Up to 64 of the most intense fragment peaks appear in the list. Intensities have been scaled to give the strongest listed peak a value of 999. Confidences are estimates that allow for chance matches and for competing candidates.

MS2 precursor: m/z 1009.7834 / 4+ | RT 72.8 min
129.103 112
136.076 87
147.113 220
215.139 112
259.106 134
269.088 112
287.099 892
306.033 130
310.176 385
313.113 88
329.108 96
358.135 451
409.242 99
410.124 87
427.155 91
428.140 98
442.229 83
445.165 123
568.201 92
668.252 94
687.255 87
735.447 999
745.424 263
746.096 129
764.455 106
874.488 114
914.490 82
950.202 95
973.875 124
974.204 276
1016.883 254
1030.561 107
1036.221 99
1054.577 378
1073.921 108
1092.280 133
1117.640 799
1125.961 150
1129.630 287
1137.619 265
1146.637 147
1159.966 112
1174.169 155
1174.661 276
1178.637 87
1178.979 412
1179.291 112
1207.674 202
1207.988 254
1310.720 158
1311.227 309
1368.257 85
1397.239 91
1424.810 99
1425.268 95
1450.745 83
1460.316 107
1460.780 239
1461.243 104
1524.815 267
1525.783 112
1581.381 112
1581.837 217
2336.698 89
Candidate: none found

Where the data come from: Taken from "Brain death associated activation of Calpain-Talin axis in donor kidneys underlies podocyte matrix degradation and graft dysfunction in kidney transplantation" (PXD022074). Organism(s): Homo sapiens. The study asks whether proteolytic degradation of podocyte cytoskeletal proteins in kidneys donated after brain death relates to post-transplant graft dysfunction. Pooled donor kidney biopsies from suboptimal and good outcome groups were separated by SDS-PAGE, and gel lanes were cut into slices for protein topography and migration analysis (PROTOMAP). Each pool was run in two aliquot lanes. Sample details: run type: fraction series; material: kidney cortex biopsy, pooled; fraction: gel slice 14. Proteolysis was carried out with trypsin. Acquisition was done on Q Exactive HF.